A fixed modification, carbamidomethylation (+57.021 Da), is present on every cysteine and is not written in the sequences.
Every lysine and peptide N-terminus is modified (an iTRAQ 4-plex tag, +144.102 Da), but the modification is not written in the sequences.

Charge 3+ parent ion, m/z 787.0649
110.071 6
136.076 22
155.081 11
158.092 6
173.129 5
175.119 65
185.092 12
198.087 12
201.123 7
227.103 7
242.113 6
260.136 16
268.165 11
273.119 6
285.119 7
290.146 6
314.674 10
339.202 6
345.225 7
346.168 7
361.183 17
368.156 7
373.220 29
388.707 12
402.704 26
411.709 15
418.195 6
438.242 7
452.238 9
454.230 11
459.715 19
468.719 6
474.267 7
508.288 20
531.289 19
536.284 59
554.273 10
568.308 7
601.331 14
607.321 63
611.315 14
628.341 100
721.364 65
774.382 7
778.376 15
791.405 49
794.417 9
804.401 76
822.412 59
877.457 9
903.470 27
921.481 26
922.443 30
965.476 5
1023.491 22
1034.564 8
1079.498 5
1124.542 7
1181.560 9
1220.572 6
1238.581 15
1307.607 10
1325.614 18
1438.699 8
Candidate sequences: {"DLYANTVLSGGTTMYPGIADR": "50%", "DLYANTVLSGGTTMYPGLADR": "50%"}
The sequence fits with Ile and with Leu.
Annotated peaks (best match):
136.076 → Y immonium
155.081 → int. PG
158.092 → y1-NH3
173.129 → int. TV-CO
175.119 → y1
201.123 → int. TV
260.136 → b1
268.165 → int. PGI
273.119 → y2-NH3
290.146 → y2
314.674 → y6^2+
339.202 → int. PGIA
345.225 → a2
361.183 → y3
373.220 → b2
454.230 → int. PGIAD
474.267 → y4
508.288 → a3
531.289 → y5
536.284 → b3
607.321 → b4
611.315 → y6-NH3
628.341 → y6
721.364 → b5
774.382 → y7-NH3
791.405 → y7
794.417 → a6
804.401 → b6-H2O
822.412 → b6
903.470 → b7-H2O
921.481 → b7
922.443 → y8
1023.491 → y9
1034.564 → b8
1124.542 → y10
1181.560 → y11
1220.572 → y12-H2O
1238.581 → y12
1307.607 → y13-H2O
1325.614 → y13
1438.699 → y14

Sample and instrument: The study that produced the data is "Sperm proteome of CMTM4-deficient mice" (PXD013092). The specimen is from Mus musculus. Sample conditions: material: sperm; itraq mix: Cmtm4 knockout and wild type. Enzymatic digestion was performed using trypsin. Data were collected on Q Exactive.